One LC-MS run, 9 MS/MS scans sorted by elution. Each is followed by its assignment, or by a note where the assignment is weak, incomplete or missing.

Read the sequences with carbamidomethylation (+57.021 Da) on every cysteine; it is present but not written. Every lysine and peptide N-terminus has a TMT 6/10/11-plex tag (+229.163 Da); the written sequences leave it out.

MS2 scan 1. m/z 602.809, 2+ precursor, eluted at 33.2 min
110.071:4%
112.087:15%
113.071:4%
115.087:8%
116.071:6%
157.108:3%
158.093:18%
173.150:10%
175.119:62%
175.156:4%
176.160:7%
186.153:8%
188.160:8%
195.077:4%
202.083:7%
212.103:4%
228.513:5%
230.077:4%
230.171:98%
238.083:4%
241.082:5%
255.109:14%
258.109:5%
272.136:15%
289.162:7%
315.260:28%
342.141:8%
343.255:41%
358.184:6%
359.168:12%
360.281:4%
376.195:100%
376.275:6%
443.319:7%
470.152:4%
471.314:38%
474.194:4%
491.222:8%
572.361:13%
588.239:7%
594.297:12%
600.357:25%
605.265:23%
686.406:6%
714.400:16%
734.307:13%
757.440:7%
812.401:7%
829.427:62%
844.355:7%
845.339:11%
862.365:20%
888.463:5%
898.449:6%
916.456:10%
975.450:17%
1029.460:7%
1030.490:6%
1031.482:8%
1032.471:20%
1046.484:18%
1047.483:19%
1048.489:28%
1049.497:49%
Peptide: LQENDSNR
ID confidence: 99%
Order taken from the database: none
Annotated peaks:
y3	376.20
cleaved tag	230.17
y1	175.12
b5	829.43
b1	343.26
b2	471.31
a1	315.26
b3	600.36
y5	605.27
y7	862.37
y1-17	158.09
b4	714.40
imm R-17	112.09
y2-17	272.14
a3	572.36
y6	734.31
y3-17	359.17
parent-17^2	594.30
y7-17	845.34
b6	916.46
y4	491.22
y7-18	844.36
a2	443.32
int. SN	202.08
b5-17	812.40
y5-17	588.24
y2	289.16
b6-18	898.45
y3-18	358.18
a4	686.41
int. QE	258.11
a6	888.46
y4-17	474.19
int. ND	230.08
y1-18	157.11

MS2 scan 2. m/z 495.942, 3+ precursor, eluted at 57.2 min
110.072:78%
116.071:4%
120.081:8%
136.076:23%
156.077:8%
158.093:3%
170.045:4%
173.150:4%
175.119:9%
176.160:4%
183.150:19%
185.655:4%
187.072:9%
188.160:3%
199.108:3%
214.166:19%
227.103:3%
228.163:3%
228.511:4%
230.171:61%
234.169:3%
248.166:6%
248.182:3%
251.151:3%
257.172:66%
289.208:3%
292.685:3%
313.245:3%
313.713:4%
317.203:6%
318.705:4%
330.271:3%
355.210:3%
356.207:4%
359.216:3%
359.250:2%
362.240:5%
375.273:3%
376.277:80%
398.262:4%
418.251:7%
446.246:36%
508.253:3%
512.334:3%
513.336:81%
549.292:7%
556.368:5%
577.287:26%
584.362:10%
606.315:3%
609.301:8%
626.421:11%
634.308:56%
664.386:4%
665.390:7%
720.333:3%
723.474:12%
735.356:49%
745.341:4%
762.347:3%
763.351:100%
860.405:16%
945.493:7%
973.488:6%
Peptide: SEMGEPIHK
ID confidence: 99%
Order taken from the database: none
Annotated peaks:
b5	763.35
y2	513.34
y1	376.28
imm H	110.07
y2^2	257.17
cleaved tag	230.17
b4	634.31
a5	735.36
b2	446.25
b3	577.29
b6	860.41
y4	723.47
y3	626.42
int. GE	187.07
a7	945.49
a2	418.25
a3	549.29
b1	317.20
b7	973.49
y4^2	362.24
b5-18	745.34
y3^2	313.71
a4	606.32
int. EP-28	199.11
a1	289.21
int. EP	227.10
int. IH	251.15
y1-17	359.25

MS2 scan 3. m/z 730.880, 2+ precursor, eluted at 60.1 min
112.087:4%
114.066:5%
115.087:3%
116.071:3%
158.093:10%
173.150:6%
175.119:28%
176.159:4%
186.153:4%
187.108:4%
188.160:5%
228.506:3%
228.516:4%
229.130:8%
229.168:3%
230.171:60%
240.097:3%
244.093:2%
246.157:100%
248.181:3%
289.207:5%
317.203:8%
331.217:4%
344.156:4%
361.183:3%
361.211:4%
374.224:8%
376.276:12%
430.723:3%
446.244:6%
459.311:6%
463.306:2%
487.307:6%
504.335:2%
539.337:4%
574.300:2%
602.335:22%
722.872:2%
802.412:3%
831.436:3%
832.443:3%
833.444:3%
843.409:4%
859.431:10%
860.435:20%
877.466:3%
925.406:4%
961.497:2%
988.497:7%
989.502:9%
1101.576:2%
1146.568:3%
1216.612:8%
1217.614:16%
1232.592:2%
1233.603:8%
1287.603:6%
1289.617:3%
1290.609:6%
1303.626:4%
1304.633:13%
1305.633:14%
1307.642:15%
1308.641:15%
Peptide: SGLDQEQLDAR
ID confidence: 99%
Order taken from the database: Q5-E6, Q7-L8
Annotated peaks:
y2	246.16
cleaved tag	230.17
y1	175.12
b4	602.34
b6	859.43
y1-17	158.09
y2-17	229.13
b2	374.22
b1	317.20
a3	459.31
b3	487.31
a1	289.21
imm R-17	112.09
y3-17	344.16
y3	361.18
a6 isotope	832.44
a6	831.44

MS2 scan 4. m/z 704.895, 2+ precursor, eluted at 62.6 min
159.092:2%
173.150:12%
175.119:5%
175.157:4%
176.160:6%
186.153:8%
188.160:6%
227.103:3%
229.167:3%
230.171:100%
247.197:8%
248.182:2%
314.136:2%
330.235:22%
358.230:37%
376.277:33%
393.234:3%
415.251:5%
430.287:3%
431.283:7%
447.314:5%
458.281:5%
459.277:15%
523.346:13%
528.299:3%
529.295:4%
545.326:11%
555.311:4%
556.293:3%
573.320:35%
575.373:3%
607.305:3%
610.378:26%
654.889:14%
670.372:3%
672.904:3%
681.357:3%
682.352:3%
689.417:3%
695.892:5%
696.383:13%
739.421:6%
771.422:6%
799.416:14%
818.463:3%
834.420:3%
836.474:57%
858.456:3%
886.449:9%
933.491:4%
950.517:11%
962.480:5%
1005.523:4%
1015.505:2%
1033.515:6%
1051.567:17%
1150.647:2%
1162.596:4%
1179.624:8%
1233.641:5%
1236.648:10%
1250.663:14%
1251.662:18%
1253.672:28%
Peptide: QTNPESFK
ID confidence: 99%
Order taken from the database: none
Annotated peaks:
cleaved tag	230.17
y5	836.47
b1	358.23
b3	573.32
y1	376.28
y3	610.38
a1	330.24
y7	1051.57
b2	459.28
b5	799.42
parent-17^2	696.38
y2	523.35
a3	545.33
y6	950.52
b6	886.45
a2	431.28
b7	1033.52
y4	739.42
a5	771.42
parent-18^2	695.89
y6-17	933.49
a7	1005.52
b3-18	555.31
b3-17	556.29
int. PE	227.10
y5-18	818.46
b4	670.37
a6	858.46
int. PES	314.14
b7-18	1015.51

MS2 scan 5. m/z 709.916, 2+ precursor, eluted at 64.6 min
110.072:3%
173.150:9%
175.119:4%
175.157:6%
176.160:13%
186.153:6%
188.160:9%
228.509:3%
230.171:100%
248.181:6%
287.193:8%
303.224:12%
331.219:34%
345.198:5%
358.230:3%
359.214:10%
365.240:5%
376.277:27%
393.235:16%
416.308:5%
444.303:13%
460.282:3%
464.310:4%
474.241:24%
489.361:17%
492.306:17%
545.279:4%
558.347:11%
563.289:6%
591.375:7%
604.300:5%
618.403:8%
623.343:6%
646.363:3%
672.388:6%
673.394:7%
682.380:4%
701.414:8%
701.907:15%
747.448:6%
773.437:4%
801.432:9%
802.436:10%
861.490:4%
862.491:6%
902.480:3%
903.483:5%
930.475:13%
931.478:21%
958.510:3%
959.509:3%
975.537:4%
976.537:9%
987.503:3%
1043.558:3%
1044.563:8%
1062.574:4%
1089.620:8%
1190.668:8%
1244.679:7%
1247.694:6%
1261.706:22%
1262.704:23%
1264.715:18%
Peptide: TLNNEEIK
ID confidence: 99%
Order taken from the database: none
Annotated peaks:
cleaved tag	230.17
b1	331.22
y1	376.28
y2	489.36
b2	444.30
b6	930.48
a1	303.22
b3	558.35
b5	801.43
y3	618.40
b4	672.39
y4	747.45
a2	416.31
y6	975.54
a5	773.44
y5	861.49
a6	902.48
y6-17 isotope	959.51
y6-17	958.51
b7	1043.56

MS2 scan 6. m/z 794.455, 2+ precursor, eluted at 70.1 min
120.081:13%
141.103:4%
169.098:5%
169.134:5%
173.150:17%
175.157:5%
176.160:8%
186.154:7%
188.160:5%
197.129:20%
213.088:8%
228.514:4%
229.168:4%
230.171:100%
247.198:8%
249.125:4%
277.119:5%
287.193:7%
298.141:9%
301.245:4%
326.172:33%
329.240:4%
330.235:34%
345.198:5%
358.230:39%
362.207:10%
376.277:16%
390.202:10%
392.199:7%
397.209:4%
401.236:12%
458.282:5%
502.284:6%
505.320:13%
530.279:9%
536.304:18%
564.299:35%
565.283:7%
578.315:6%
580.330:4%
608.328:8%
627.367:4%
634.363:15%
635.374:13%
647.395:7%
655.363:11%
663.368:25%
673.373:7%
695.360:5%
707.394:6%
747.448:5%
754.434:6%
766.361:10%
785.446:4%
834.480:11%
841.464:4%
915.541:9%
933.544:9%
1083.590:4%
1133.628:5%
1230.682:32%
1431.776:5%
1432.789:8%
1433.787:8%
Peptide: QPAEVSIEEK
ID confidence: 99%
Order taken from the database: A3-E4
Annotated peaks:
cleaved tag	230.17
b1	358.23
a1	330.24
y9	1230.68
y1	376.28
y3	634.36
y2	505.32
y5	834.48
b4	655.36
y6	933.54
y6-18	915.54
int. PAE	298.14
b5	754.43
y4	747.45
y8	1133.63
int. PAEV	397.21
a4	627.37
parent-18^2	785.45
b6	841.46
b8	1083.59

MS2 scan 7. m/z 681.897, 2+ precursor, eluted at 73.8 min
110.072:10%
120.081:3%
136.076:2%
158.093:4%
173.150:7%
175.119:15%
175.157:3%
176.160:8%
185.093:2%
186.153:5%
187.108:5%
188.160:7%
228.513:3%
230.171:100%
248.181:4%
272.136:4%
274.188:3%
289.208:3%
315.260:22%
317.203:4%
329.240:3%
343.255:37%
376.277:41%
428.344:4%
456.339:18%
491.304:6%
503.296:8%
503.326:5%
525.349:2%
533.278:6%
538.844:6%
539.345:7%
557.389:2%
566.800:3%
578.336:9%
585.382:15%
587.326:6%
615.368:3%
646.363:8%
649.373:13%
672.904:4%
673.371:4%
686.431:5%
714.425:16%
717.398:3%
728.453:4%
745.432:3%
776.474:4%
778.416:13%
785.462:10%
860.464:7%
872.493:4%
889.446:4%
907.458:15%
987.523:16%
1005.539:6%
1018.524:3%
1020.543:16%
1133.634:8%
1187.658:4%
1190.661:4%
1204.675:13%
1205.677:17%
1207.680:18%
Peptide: LIEEASDK
ID confidence: 99%
Order taken from the database: none
Annotated peaks:
cleaved tag	230.17
y1	376.28
b1	343.26
a1	315.26
b2	456.34
b4	714.43
b7	987.52
y7	1020.54
b3	585.38
y6	907.46
y4	649.37
y5	778.42
b5	785.46
y3	578.34
y2	491.30
a4	686.43
b6	872.49
y6-18	889.45
a2	428.34
a3	557.39

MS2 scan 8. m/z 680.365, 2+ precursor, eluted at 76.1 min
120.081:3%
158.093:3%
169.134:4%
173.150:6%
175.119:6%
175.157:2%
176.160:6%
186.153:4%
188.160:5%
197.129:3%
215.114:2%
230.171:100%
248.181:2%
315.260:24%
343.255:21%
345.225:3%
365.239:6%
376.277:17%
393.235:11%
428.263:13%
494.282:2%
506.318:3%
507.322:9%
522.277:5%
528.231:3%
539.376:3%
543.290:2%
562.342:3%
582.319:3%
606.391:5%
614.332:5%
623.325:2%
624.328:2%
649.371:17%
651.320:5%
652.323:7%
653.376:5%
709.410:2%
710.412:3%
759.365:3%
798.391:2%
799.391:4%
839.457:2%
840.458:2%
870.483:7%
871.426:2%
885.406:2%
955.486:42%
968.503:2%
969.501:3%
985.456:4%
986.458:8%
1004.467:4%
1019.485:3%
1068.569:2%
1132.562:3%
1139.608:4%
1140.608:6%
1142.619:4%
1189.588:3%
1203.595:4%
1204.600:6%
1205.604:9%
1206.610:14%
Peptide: YEEFADK
ID confidence: 90%
Order taken from the database: A5-D6
Annotated peaks:
cleaved tag	230.17
y1	376.28
b1	393.24
a1	365.24
b3	651.32
b2	522.28
imm F	120.08
y3	562.34
b4	798.39
a2	494.28
a3	623.33
y4	709.41

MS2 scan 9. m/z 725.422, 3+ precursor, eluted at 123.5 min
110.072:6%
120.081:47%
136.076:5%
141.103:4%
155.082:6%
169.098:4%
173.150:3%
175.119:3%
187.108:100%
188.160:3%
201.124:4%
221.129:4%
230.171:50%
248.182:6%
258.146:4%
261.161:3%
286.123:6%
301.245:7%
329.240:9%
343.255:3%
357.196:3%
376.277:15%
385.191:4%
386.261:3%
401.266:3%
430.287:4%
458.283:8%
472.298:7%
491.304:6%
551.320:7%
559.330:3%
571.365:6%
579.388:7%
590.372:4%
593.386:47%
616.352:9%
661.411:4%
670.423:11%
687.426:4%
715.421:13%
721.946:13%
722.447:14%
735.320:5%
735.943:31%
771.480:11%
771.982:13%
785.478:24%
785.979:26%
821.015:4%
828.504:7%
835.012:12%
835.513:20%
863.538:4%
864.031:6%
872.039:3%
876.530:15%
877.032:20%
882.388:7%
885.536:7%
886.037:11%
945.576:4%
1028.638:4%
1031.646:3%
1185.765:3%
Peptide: VKDQGDPIDMLQK
ID confidence: 55%
Other contenders: ISEGSAKPTFSFSK picked at isotope +1, probability 5%
Annotated peaks for the first candidate:
cleaved tag	230.17
y1	376.28
b1	329.24
b6^2	551.32
a1	301.25
b3^2	401.27

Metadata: Material from Saccharomyces cerevisiae was analysed. Sample conditions: strain: BY4743 (diploid); material: isolated nuclei. Digestion protease: trypsin. The data come from Q Exactive.